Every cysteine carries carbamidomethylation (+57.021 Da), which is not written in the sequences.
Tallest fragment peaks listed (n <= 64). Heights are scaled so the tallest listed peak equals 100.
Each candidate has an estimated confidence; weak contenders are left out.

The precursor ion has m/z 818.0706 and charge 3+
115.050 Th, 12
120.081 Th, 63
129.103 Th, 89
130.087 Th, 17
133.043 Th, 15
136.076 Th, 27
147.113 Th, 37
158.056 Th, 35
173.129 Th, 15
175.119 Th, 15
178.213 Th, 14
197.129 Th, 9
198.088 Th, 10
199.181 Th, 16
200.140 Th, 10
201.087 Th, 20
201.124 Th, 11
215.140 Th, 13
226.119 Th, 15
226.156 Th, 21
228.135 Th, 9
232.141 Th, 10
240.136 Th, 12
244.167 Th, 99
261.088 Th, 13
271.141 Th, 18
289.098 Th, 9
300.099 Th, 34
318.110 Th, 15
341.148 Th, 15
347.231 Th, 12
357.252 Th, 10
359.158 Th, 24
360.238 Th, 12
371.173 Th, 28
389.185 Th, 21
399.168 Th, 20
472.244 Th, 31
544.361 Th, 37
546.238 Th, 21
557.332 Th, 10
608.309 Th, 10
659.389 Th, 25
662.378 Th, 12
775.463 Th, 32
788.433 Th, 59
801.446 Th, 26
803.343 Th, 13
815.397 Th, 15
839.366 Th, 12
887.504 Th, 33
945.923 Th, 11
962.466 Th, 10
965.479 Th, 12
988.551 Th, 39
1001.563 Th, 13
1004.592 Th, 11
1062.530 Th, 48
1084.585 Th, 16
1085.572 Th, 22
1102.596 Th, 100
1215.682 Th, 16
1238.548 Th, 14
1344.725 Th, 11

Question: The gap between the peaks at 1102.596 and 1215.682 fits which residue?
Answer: The spacing comes out at 113.086. That corresponds to leucine or isoleucine (L/I), residue mass 113.084.

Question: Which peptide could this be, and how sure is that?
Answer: (ac)-NIEKGTEFM(ox)EINTVEDAIKGR (confident, 99%)

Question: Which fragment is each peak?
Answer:
1102.60 → y10
120.08 → imm(F)
788.43 → y7
988.55 → y9
544.36 → y5
887.50 → y8
659.39 → y6
1085.57 → y10-NH3
1084.59 → y10-H2O
1215.68 → y11
175.12 → y1
360.24 → y3
1344.73 → y12
232.14 → y2

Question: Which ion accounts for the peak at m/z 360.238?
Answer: The peak at m/z 360.238 belongs to y3, i.e. the last 3 residues (KGR), charge 1+.

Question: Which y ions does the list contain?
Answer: y1, y2, y3, y5, y6, y7, y8, y9, y10, y11 and y12.

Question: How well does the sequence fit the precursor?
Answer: The calculated m/z is 818.0723, so the error is -2.1 ppm.